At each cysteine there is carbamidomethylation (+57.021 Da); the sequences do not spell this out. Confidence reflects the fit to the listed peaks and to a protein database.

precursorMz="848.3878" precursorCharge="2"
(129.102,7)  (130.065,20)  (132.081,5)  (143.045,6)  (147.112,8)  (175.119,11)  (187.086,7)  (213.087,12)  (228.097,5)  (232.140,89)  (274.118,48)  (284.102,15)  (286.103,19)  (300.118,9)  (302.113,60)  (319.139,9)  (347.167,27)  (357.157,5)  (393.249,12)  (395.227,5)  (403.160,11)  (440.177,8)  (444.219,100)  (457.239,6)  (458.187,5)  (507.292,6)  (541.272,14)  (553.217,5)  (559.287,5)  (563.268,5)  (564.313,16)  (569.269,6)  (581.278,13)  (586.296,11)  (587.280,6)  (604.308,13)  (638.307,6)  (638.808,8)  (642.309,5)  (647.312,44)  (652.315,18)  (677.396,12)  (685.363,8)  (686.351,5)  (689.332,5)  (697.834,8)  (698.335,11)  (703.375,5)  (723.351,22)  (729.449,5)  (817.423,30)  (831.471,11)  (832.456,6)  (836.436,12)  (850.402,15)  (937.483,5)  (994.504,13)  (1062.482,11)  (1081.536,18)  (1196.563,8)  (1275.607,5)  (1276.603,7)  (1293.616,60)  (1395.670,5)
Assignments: 175.12 (y1); 213.09 (int PD); 232.14 (y2); 274.12 (a2); 284.10 (b2-H2O); 300.12 (int PDS); 302.11 (b2); 347.17 (y3); 403.16 (b3); 444.22 (y4); 458.19 (int PDSGT); 541.27 (y11(2+)); 581.28 (y5); 638.31 (y13-H2O(2+)); 638.81 (y13-H2O(2+) isotope); 647.31 (y13(2+)); 652.32 (y6); 697.83 (y14(2+)); 698.34 (y14(2+) isotope); 723.35 (y7); 836.44 (y8); 937.48 (y9); 994.50 (y10); 1081.54 (y11); 1196.56 (y12); 1275.61 (y13-H2O); 1276.60 (y13-H2O isotope); 1293.62 (y13)
Assignment: DWTPDSGTLAAHPN[+0.9840]GR
How sure: 99%
Not ruled out: -
Modifications: deamidation on N14
Elemental formula: C72H106N22O26
Monoisotopic mass: 1694.7649 Da
Precursor error: -2.2 ppm
Share of listed intensity explained: 67%
Bond coverage: 14 of 15
Source protein: Phosphoenolpyruvate carboxykinase [GTP] (pckG, A3DJE3)

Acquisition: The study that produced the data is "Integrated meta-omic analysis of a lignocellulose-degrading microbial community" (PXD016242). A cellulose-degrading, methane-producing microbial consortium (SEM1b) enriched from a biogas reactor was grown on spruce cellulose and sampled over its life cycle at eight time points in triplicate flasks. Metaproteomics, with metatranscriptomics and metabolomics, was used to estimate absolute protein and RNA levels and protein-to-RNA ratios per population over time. Experimental condition: organism: SEM1b microbial consortium (Ruminiclostridium thermocellum, Coprothermobacter proteolyticus, Methanothermobacter thermautotrophicus and others); material: cells from culture; medium: spruce cellulose medium; time: 18 h. Proteolysis: trypsin. Acquisition details: instrument Q Exactive, fragmentation HCD.